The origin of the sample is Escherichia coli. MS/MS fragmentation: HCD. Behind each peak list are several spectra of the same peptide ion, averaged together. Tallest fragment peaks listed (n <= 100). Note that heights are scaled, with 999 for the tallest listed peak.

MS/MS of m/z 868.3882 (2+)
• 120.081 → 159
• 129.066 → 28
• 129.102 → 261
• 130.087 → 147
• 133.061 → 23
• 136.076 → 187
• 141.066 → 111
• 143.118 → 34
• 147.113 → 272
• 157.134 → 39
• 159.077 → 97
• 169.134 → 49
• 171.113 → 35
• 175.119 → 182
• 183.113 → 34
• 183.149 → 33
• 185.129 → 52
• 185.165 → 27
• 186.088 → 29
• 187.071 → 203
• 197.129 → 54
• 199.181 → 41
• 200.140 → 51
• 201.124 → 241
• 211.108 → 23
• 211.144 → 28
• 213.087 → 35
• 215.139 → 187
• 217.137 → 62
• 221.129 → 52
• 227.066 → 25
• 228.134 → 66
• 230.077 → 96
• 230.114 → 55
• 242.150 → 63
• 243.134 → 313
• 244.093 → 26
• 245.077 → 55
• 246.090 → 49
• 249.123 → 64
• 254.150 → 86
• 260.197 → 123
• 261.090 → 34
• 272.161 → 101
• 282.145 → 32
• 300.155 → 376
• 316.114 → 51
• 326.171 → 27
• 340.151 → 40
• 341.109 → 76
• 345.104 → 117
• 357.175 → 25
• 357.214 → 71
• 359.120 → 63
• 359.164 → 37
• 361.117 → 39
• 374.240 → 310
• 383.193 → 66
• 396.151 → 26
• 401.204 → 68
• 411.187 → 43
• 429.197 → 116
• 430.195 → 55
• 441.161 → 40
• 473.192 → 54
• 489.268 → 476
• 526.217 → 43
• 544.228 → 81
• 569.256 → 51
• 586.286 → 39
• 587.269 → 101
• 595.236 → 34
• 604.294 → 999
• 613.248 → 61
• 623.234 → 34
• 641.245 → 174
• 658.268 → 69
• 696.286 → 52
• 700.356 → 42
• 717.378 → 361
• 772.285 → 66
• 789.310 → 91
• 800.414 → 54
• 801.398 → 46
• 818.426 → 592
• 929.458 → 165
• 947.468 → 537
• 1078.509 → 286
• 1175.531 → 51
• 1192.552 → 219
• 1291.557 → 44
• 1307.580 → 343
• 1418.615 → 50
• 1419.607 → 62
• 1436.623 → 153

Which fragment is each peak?
147.113 (y1 +K) | 260.197 (y2 +L) | 374.240 (y3 +N) | 489.268 (y4 +D) | 604.294 (y5 +N(deam)) | 717.378 (y6 +L) | 818.426 (y7 +T) | 947.468 (y8 +E) | 1078.509 (y9 +M) | 1192.552 (y10 +N) | 1307.580 (y11 +D) | 1436.623 (y12 +E) | 187.071 (b2 +AD) | 300.155 (b3 +L) | 429.197 (b4 +E) | 544.228 (b5 +D) | 658.268 (b6 +N) | 789.310 (b7 +M) | 129.102 (y1-H2O) | 130.087 (y1-NH3) | 357.214 (y3-NH3) | 586.286 (y5-H2O) | 587.269 (y5-NH3) | 700.356 (y6-NH3) | 800.414 (y7-H2O) | 801.398 (y7-NH3) | 401.204 (y7-NH3++) | 929.458 (y8-H2O) | 1175.531 (y10-NH3) | 1418.615 (y12-H2O) | 1419.607 (y12-NH3) | 282.145 (b3-H2O) | 411.187 (b4-H2O) | 526.217 (b5-H2O) | 641.245 (b6-NH3) | 772.285 (b7-NH3) | 159.077 (a2) | 272.161 (a3) | 197.129 (internal TL-H2O) | 200.140 (internal NL-CO) | 215.139 (internal TL) | 227.066 (internal ED-H2O) | 228.134 (internal NL) | 230.077 (internal DN) | 243.134 (internal LE) | 245.077 (internal ED) | 246.090 (internal NM) | 261.090 (internal ME) | 341.109 (internal EDN-H2O) | 345.104 (internal N(deam)DN) | 359.120 (internal EDN) | 361.117 (internal DNM) | 473.192 (internal DLED) | 430.195 (b4 isotope)

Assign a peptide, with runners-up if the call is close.
ADLEDNMETLN(deam)DNLK
Probability correct: 99%

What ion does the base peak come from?
The signal at m/z 604.294 corresponds to y5, namely the last 5 residues (NDNLK), charge 1+.

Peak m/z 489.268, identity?
m/z: 489.268 | Ion: y4 | Description: the last 4 residues (DNLK), charge 1+